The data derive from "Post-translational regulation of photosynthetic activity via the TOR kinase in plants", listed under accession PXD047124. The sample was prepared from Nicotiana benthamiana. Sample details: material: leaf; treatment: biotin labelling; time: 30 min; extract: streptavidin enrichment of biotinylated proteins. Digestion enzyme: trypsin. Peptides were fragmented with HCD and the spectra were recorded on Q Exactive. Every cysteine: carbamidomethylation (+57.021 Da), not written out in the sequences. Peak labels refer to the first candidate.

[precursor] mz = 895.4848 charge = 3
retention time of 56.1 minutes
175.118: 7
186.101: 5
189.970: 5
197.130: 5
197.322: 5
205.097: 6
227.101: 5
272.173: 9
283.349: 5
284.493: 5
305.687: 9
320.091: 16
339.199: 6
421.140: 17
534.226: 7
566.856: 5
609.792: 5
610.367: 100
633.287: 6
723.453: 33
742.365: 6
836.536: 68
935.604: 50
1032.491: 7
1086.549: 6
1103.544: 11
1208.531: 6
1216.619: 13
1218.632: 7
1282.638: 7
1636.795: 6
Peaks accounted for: 175.118 [y1]; 272.173 [y2]; 610.367 [y6]; 305.687 [y6++]; 723.453 [y7]; 836.536 [y8]; 935.604 [y9]; 205.097 [b2]; 1032.491 [b10]; 1103.544 [b11]; 1216.619 [b12]; 320.091 [internal-GM(+15.99)D]; 421.140 [internal-TGM(+15.99)D]
Potential peptides: {"GFLGQSELEAALTGM(+15.99)DLVIIPAGIPR": "90%"}
Mods: oxidation on M15 | Molecular formula: C120H198N30O37S | Calculated mass: 2683.4255 Da | Error: +2.6 ppm | Matched intensity: 77% | Cleavages seen: 10 of 25 | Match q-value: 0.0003 | Neutral mass: 2683.433 Da | Order not fixed by the main ion series: G1-F2, L3-A10, T13-L17, P21-I24